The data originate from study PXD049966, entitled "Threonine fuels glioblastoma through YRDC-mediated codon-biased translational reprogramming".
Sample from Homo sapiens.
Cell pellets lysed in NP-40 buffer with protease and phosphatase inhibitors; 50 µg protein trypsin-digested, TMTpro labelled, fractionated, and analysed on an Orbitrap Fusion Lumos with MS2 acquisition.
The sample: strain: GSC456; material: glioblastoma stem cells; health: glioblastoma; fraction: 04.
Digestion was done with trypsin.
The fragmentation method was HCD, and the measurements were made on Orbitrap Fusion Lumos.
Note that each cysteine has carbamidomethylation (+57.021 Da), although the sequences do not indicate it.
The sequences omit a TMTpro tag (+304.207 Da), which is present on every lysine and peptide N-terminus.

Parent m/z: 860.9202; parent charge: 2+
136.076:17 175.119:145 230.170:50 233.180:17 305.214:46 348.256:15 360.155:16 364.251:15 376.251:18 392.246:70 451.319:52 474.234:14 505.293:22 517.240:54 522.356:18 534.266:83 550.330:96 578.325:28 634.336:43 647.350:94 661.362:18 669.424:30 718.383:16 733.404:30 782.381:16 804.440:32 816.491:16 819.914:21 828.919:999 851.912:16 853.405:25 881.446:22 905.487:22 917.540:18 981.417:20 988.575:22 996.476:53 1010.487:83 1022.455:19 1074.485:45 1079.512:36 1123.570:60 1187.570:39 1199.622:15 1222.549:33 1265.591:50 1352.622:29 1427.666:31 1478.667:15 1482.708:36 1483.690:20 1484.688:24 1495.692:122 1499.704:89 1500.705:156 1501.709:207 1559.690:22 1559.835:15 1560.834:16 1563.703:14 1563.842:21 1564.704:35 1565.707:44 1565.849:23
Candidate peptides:
1) SWM(ox)GYELPFDR | 99%
Mods: oxidation on M3
Monoisotopic mass: 1719.8251 Da
Error: +0.4 ppm
Matched intensity: 59%
Bonds covered: 7 of 10
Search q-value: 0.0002
Source protein: Holocytochrome c-type synthase (HCCS, P53701)
Residues: 200-210
Species: Homo sapiens
Residues whose order the peaks leave open: Y5-E6, P8-D10
Fragment assignments: 136.076: immonium Y, 175.119: y1, 305.214: tag ion, 360.155: internal PFD, 364.251: a1, 392.246: b1, 517.240: y4-NH3, 534.266: y4, 550.330: a2, 578.325: b2, 647.350: y5, 661.362: b3-CH4SO, 718.383: b4-CH4SO, 782.381: b4, 828.919: precursor-CH4SO^2, 851.912: precursor-H2O^2, 881.446: b5-CH4SO, 996.476: y8, 1010.487: b6-CH4SO, 1074.485: b6, 1079.512: y9-CH4SO, 1123.570: b7-CH4SO, 1187.570: b7, 1265.591: y10-CH4SO